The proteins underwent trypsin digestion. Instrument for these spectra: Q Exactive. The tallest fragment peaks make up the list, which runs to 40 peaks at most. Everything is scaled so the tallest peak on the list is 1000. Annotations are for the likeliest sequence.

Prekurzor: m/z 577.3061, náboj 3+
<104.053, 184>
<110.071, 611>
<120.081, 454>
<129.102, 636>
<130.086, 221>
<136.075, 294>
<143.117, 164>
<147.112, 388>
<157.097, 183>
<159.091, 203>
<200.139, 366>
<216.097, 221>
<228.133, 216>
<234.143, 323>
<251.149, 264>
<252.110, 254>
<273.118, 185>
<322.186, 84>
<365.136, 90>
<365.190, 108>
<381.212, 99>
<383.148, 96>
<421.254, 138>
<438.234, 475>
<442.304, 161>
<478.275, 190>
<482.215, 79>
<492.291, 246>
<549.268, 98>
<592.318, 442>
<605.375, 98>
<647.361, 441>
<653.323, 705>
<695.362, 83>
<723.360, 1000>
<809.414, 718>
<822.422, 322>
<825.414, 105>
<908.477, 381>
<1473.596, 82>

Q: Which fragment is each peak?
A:
y1 +K 147.112
y2 +S 234.143
y3 +F 381.212
y4 +G 438.234
y6 +SQ 653.323
y8 +GV 809.414
y9 +V 908.477
b2 +NL 228.133
b4 +IH 478.275
b5 +N 592.318
b6 +M 723.360
b7 +V 822.422
y1-18 129.102
y1-17 130.086
y5-17 549.268
a2 200.139
a6 695.362
internal VG 157.097
internal SQ 216.097
internal IH 251.149
internal HN 252.110
internal SQG 273.118
internal IHN 365.190
internal HNM 383.148
internal HNMV 482.215
immonium M 104.053
immonium H 110.071
immonium F 120.081

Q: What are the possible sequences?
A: NLIHNMVVGVSQGFSK
Posterior probability: 0.99

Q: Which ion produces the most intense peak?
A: m/z 723.360 is b6: the first 6 residues (NLIHNM), charge 1+.

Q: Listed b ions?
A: b2, b4, b5, b6 and b7.